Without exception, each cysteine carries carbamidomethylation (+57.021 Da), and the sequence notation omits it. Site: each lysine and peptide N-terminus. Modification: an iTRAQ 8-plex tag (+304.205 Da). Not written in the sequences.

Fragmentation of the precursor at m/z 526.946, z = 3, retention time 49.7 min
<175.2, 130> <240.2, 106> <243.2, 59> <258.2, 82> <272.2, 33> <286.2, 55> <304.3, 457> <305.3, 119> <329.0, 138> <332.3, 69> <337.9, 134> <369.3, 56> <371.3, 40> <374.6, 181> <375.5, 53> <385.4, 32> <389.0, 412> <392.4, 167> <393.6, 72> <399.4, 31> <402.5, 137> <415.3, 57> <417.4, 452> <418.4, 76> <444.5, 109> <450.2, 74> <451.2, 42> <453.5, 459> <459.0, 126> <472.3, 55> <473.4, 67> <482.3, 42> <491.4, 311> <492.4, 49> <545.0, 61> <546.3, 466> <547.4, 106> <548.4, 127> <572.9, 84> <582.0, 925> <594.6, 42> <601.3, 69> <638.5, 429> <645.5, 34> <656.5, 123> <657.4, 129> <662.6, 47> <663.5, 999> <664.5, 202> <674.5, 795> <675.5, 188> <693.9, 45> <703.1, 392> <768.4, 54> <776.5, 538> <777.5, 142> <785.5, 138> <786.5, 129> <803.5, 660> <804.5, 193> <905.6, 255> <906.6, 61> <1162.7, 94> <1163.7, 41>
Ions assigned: y1 175.2, y2-H2O 286.2, y2 304.3, y5-H2O^2 329.0, y5^2 337.9, b5^2 389.0, b1 392.4, y3-H2O 399.4, y6^2 402.5, y3 417.4, y3 isotope 418.4, b6-H2O^2 444.5, b6^2 453.5, y7^2 459.0, b2-H2O 473.4, b2 491.4, b2 isotope 492.4, y9^2 545.0, y4 546.3, y4 isotope 547.4, b3 548.4, b8-H2O^2 572.9, b8^2 582.0, y10^2 594.6, b9^2 638.5, b4-H2O 645.5, y5-H2O 656.5, y5-NH3 657.4, b4 663.5, b4 isotope 664.5, y5 674.5, y5 isotope 675.5, b10-H2O^2 693.9, b10^2 703.1, b5 776.5, b5 isotope 777.5, y6-H2O 785.5, y6 803.5, y6 isotope 804.5, b6 905.6, b6 isotope 906.6, b8 1162.7, b8 isotope 1163.7
Top hit: SVGDIEQELER [0.99]
Formula: C59[13C]7H111N18[15N]O25 | Bonds covered: 10 of 10 | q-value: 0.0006 | From protein: Breakpoint cluster region protein (Bcr, F1LXF1) | Residues: 27-37 | Observed mass: 1577.816 Da | Order taken from the database: none

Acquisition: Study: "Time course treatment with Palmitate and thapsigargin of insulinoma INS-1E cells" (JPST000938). The origin of the sample is Rattus rattus. Enzymatic digestion was performed using trypsin. Instrument: LTQ Orbitrap Velos, CID. Fragments were measured at unit resolution, so match them within 0.5 m/z.